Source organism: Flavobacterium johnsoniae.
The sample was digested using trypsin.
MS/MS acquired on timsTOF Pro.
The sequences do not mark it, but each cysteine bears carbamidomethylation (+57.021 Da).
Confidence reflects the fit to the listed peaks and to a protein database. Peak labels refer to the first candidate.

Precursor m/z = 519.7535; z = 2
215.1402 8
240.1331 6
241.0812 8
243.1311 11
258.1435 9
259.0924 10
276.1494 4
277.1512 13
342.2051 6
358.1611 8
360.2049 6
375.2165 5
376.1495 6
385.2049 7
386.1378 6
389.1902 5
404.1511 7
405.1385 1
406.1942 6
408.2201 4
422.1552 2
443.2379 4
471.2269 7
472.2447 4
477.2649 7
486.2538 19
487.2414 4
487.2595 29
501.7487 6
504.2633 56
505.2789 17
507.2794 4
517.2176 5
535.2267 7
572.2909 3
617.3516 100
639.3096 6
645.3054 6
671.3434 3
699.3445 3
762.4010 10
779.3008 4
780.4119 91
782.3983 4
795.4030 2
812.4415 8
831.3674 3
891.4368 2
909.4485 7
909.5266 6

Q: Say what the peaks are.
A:
- 215.1402: IE-CO internal
- 241.0812: b(2)-H2O
- 243.1311: IE internal
- 258.1435: y(2)-H2O
- 259.0924: b(2)
- 358.1611: EVE internal
- 375.2165: y(3)
- 404.1511: b(3)-H2O
- 406.1942: EYI internal
- 422.1552: b(3)
- 486.2538: y(4)-H2O
- 487.2414: y(4)-NH3
- 504.2633: y(4)
- 617.3516: y(5)
- 762.4010: y(6)-H2O
- 780.4119: y(6)
- 891.4368: y(7)-H2O
- 909.4485: y(7)

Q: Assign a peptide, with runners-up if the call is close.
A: EEYIEVEK
Reliability: firm

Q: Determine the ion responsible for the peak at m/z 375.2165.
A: m/z 375.2165, ion y(3), the last 3 residues (VEK), charge 1+.